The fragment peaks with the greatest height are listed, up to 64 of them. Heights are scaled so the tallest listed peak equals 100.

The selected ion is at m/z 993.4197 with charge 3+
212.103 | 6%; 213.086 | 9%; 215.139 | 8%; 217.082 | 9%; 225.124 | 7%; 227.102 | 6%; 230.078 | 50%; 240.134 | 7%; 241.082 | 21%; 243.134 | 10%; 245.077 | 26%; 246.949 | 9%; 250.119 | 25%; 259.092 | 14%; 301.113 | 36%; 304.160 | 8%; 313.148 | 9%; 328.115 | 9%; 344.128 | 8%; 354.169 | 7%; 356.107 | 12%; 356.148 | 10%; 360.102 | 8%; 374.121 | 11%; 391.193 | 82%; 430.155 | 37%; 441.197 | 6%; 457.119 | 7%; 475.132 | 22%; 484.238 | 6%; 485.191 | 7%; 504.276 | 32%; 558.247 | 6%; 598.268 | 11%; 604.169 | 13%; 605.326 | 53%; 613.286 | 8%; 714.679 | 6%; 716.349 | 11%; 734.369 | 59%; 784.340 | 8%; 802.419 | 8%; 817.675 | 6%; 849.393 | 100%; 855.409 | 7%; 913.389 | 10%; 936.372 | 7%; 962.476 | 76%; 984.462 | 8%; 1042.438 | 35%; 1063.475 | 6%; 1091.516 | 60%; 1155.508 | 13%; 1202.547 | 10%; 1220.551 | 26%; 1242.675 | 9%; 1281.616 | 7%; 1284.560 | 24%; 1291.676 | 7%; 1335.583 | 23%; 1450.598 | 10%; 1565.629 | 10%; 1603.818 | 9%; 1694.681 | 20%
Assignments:
  304.160 y2 +ER
  391.193 y3 +S
  504.276 y4 +L
  605.326 y5 +T
  734.369 y6 +E
  849.393 y7 +D
  962.476 y8 +L
  1091.516 y9 +E
  1220.551 y10 +E
  1335.583 y11 +D
  1450.598 y12 +D
  1565.629 y13 +D
  1694.681 y14 +E
  230.078 b2 +[Carbamidomethyl]-GD
  301.113 b3 +A
  430.155 b4 +E
  558.247 b5 +K
  784.340 b7 +PE
  913.389 b8 +E
  1042.438 b9 +E
  1155.508 b10 +L
  1284.560 b11 +E
  716.349 y6-H2O
  1202.547 y10-H2O
  215.139 TL internal
  217.082 SE internal
  225.124 EL-H2O internal
  227.102 PE internal
  241.082 EE-H2O internal
  243.134 EL internal
  245.077 ED internal
  259.092 EE internal
  356.107 EED-H2O internal
  360.102 EDD internal
  374.121 EED internal
  475.132 EDDD internal
  484.238 EKPE internal
  598.268 PEEEL internal
Peptide matches:
- [Carbamidomethyl]-GDAEKPEEELEEDDDEELDETLSER, probability 0.75
Precursor neutral mass: 2977.237 Da

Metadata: Sample source (organism): Homo sapiens. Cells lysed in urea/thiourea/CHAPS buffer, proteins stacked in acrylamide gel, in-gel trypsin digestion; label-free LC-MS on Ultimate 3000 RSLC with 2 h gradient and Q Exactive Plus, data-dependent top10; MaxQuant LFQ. Experimental condition: strain: UM-UC-3; material: cultured cells; genotype: HDAC5 overexpression (lentiviral); health: urothelial carcinoma; medium: DMEM GlutaMAX with 10% fetal calf serum. Enzymatic digestion was performed using trypsin. Precursor fragmentation: HCD.